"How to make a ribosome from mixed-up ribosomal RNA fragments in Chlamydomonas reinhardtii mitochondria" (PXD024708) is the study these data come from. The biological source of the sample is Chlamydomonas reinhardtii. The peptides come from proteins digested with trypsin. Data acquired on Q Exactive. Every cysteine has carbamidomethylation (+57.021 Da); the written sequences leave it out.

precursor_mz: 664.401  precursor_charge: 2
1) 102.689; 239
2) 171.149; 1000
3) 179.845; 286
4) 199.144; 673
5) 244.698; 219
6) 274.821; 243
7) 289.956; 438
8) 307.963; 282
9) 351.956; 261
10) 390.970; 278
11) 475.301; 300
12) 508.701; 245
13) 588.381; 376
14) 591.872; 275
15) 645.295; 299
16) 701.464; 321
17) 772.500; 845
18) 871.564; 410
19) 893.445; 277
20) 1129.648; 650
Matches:
1. VVEEVALIATKR | 0.99
PTMs: none; Calculated monoisotopic mass: 1326.7871 Da; Share of listed intensity explained: 58%; Cleavages seen: 6 of 11; Protein: Uncharacterized protein (CHLRE_12g498250v5, A8JGK1); Protein positions: 34-45; Organism: Chlamydomonas reinhardtii
Explained peaks: 475.30 = y4; 588.38 = y5 +I; 701.46 = y6 +L; 772.50 = y7 +A; 871.56 = y8 +V; 1129.65 = y10 +EE; 199.14 = b2 +VV; 171.15 = a2